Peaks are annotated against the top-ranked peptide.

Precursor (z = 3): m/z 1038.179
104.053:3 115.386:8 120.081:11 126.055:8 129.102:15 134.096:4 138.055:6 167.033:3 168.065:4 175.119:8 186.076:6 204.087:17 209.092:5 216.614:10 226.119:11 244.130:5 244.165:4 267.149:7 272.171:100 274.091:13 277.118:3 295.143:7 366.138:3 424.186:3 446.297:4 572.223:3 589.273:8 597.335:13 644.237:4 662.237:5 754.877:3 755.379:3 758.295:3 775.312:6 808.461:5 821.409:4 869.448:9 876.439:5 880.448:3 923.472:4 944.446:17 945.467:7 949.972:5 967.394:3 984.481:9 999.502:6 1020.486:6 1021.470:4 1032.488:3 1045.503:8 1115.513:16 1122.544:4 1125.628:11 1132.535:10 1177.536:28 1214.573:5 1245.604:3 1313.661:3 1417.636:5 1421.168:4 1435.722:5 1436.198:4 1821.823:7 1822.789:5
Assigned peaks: 175.119: y1; 272.171: y2; 597.335: y5; 869.448: y8; 984.481: y9; 1115.513: y10; 1214.573: y11; 244.130: b2; 876.439: b15^2; 949.972: b16^2; 999.502: b17^2; 1122.544: b19^2; 1421.168: b25^2; 226.119: b2-H2O; 104.053: M immonium; 120.081: F immonium
Sequence: DKPVQIRPWNLSDSDFVMDGSQPLDPR 90%
Calculated monoisotopic mass: 3111.5084 Da | Bonds covered: 9 of 26 | Measured neutral mass: 3111.515 Da | Order taken from the database: D1-K2, P3-D15, G20-Q22, P23-D25

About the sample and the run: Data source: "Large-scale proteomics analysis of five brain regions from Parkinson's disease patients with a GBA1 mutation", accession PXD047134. Species: Homo sapiens. Sample details: material: brain tissue; clinical group: idiopathic Parkinson's disease. Digestion protease: trypsin. Peptides were fragmented with HCD and the spectra were recorded on Q Exactive HF.